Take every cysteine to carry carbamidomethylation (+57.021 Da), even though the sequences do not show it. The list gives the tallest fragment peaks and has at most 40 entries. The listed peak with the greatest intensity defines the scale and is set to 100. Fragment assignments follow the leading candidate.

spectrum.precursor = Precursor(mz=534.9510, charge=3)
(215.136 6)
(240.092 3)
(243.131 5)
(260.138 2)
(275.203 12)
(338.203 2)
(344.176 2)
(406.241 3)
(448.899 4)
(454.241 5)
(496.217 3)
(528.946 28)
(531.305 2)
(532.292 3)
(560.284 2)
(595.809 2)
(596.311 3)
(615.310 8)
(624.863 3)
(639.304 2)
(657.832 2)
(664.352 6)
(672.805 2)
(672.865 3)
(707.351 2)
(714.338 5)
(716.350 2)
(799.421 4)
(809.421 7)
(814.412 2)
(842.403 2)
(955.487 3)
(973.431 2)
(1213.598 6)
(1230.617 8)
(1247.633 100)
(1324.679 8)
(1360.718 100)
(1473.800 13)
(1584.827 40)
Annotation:
m/z 275.20: y2 +KK
m/z 406.24: y3 +M
m/z 595.81: y9++
m/z 1247.63: y10 +G
m/z 1360.72: y11 +L
m/z 454.24: y11+++
m/z 1473.80: y12 +L
m/z 243.13: b2 +EL
m/z 1230.62: y10-NH3
m/z 615.31: y10-H2O++
m/z 338.20: b3-H2O
m/z 809.42: b7-H2O
m/z 215.14: a2
m/z 528.95: precursor-H2O+++
m/z 260.14: internal MK
m/z 596.31: y9++ isotope
Candidate sequences:
1. ELLGERELEQMKK, 0.95
Calculated monoisotopic mass: 1601.8447 Da; Bonds covered: 6 of 12

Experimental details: Proteins were subjected to digestion with trypsin.